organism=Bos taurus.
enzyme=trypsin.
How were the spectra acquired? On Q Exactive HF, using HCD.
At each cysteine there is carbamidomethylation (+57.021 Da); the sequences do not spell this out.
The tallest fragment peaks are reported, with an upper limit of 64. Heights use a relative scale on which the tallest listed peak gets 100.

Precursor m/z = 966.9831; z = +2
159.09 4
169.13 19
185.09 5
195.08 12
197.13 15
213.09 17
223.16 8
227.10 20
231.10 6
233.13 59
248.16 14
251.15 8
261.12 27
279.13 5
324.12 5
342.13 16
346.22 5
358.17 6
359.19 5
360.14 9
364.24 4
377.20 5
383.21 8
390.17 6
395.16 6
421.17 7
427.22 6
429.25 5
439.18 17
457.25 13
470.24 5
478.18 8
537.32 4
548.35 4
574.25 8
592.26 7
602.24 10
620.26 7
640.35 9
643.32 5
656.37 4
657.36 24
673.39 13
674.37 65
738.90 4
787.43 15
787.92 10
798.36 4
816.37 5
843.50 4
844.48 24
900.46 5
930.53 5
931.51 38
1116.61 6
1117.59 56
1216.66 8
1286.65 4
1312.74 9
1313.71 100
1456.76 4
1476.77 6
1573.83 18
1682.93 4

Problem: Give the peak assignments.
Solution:
m/z 1313.71: y12
m/z 674.37: y6
m/z 233.13: internal-PY-CO
m/z 1117.59: y10
m/z 931.51: y9
m/z 261.12: internal-PY
m/z 657.36: y12²⁺
m/z 844.48: y8
m/z 227.10: internal-EP
m/z 169.13: internal-PV-CO
m/z 1573.83: y14
m/z 213.09: b2-H2O
m/z 439.18: b4-H2O
m/z 342.13: b3-H2O
m/z 787.43: y14²⁺
m/z 197.13: internal-PV
m/z 248.16: y2
m/z 457.25: y9-H2O²⁺
m/z 602.24: b5-H2O
m/z 360.14: b3
m/z 640.35: internal-PVWSGL
m/z 383.21: internal-PVW
m/z 1216.66: y11
m/z 620.26: b5
m/z 592.26: a5
m/z 231.10: b2
m/z 1476.77: y13
m/z 390.17: internal-EPY
m/z 427.22: internal-PSLQ[Deamidated]
m/z 359.19: y3-H2O
m/z 643.32: internal-PYPVW
m/z 377.20: y3
m/z 185.09: internal-PS
m/z 816.37: b7
m/z 470.24: internal-PVWS
m/z 656.37: y6-H2O
m/z 738.90: y13²⁺
m/z 159.09: immonium W
m/z 798.36: b7-H2O

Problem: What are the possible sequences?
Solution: ETEPYPVWSGLPSLQ[Deamidated]TK
Reliability: confident